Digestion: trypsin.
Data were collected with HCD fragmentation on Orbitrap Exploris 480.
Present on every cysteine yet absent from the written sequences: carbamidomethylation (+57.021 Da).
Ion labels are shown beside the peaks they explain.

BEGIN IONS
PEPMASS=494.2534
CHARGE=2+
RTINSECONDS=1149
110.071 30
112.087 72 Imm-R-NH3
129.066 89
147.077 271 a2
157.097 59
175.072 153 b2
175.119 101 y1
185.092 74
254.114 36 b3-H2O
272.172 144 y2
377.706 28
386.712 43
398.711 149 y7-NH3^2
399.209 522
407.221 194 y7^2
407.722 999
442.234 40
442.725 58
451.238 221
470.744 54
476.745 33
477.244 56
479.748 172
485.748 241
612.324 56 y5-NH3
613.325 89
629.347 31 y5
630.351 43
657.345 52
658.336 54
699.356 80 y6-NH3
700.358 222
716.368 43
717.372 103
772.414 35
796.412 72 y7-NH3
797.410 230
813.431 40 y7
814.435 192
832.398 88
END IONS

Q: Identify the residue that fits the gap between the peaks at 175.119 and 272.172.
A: It works out to 97.053, which fits proline (P) (residue mass 97.053).

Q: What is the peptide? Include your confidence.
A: SSPSSNRPR
Est. probability: 99%

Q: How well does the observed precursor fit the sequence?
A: The expected m/z is 494.2520, making the error +2.9 ppm.

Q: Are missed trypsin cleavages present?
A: Missed sites: 0.

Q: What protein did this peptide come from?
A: Apolipophorins (A0A8R2AHC4), residues 1886 to 1894 (shared; other genes: 2).

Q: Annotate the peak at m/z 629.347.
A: The peak at m/z 629.347 is assigned to y5, which represents the last 5 residues (SNRPR), charge 1+.